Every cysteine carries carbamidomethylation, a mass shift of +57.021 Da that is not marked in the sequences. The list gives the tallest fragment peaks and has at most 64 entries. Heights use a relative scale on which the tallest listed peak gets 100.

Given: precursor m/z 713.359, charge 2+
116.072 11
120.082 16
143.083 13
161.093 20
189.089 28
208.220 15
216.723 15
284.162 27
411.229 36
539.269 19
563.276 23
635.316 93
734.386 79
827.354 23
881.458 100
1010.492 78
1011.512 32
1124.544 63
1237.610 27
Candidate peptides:
#1 STLNEFVSHYTK, firm
Modified residues: none | Chemical formula: C64H96N16O21 | Theoretical neutral mass: 1424.6936 Da | From protein: Tyrosine-protein kinase FRK (FRK, P42685) | Location: 184-195 | Species: Homo sapiens | Measured neutral mass: 1424.703 Da
Peaks accounted for:
- 120.082: F immonium
- 161.093: a2
- 189.089: b2
- 284.162: b3-H2O
- 411.229: y3
- 635.316: y5
- 734.386: y6
- 881.458: y7
- 1010.492: y8
- 1124.544: y9
- 1237.610: y10

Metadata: Sample species: Homo sapiens. Fragmentation mode: HCD.